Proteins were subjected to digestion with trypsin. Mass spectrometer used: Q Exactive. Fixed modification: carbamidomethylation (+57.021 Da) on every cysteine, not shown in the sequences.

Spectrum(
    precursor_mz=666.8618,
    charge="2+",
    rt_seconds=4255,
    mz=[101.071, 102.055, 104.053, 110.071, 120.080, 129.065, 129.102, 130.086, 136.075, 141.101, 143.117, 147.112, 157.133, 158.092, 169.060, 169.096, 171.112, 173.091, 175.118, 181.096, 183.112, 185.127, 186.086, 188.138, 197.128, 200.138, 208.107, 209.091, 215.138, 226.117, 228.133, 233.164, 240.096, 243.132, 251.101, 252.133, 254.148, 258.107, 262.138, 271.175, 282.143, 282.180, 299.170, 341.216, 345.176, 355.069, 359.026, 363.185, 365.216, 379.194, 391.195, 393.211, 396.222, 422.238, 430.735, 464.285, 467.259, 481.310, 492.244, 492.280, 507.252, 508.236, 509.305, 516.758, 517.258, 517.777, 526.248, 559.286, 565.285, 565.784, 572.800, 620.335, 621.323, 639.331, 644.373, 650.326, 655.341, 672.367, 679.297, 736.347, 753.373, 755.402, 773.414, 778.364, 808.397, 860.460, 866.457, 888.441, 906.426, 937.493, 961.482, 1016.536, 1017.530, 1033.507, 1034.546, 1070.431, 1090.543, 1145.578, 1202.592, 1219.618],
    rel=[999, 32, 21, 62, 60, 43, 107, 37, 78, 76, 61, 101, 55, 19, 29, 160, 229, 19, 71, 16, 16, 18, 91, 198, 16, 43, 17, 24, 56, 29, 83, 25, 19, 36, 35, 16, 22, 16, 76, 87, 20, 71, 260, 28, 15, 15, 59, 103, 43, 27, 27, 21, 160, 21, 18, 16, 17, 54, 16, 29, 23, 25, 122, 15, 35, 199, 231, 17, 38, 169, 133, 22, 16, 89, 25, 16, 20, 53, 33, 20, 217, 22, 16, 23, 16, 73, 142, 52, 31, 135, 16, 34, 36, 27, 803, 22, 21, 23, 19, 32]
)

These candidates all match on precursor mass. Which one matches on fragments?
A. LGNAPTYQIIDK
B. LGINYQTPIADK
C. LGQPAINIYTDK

Option C: LGQPAINIYTDK. Matched b and y ion counts: 4 for A, 5 for B and 15 for C.

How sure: high, 99%
Peaks accounted for: 101.071: imm. Q; 1034.546: y9; 299.170: b3; 526.248: y4; 171.112: b2; 753.373: y6; 517.777: y9++; 169.096: PA internal; 396.222: b4; 866.457: y7; 937.493: y8; 572.800: y10-H2O++; 509.305: PAINI internal; 129.102: y1-H2O; 363.185: y3; 147.112: y1; 186.086: GQ internal; 639.331: y5; 271.175: a3; 228.133: IN internal; 136.075: imm. Y; 141.101: PA-CO internal; 262.138: y2; 282.180: PAI internal; 143.117: a2; 157.133: AI-CO internal; 672.367: PAINIY internal; 200.138: IN-CO internal; 130.086: y1-NH3; 1016.536: y9-H2O; 1219.618: y11; 226.117: QP internal; 341.216: INI internal; 379.194: b4-NH3; 391.195: NIY internal; 508.236: y4-H2O; 1145.578: y10-NH3; 736.347: y6-NH3; 282.143: b3-NH3; 158.092: GQ-CO internal; 1202.592: y11-NH3; 185.127: AI internal; 467.259: b5; 492.244: NIYT internal; 621.323: y5-H2O; 345.176: y3-H2O